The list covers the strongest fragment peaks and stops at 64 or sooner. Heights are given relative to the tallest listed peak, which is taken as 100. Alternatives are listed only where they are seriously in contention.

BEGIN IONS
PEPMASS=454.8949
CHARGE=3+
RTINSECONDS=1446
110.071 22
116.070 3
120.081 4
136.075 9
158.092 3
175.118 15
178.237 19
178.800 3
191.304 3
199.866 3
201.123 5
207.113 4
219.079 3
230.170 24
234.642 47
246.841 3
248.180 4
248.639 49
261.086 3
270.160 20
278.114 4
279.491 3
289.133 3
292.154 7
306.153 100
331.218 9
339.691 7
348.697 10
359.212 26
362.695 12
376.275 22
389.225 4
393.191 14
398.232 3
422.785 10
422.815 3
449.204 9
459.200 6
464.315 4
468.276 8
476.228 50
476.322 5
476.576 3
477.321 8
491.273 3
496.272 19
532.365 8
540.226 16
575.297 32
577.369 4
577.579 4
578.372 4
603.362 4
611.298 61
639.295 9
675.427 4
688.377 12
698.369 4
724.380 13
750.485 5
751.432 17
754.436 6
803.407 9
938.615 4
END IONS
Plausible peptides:
1) (+229.16)-EHDLVM(+15.99)SMR	90%
2) (+229.16)-EHDLVMSM(+15.99)R	5%
These differ only in where the modification sits.
Mods: a TMT 6/10/11-plex tag on the N-terminus and oxidation on M6 | Formula: C53[13C]4H96N15[15N]O18S2 | Intensity explained: 63% | From protein: Fatty acid synthase (FASN, A0ABI7YDG3) | Residues: 2325-2333 | Neutral mass: 1361.663 Da
Fragment annotation under the best match: b3++ (306.15), b3 (611.30), y4-CH4SO (476.23), b2++ (248.64), y5-CH4SO (575.30), b1 (359.21), whole tag (230.17), immonium H (110.07), b2 (496.27), y4 (540.23), y1 (175.12), y3 (393.19), b4 (724.38), b4++ (362.70), y6-CH4SO (688.38), a1 (331.22), y7-CH4SO (803.41), y5 (639.30), a2 (468.28), y1-NH3 (158.09), y2-NH3 (289.13), SM internal (219.08)

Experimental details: The sample is from Felis catus. Proteolytic enzyme: trypsin. The measurements were made on Orbitrap Fusion Lumos.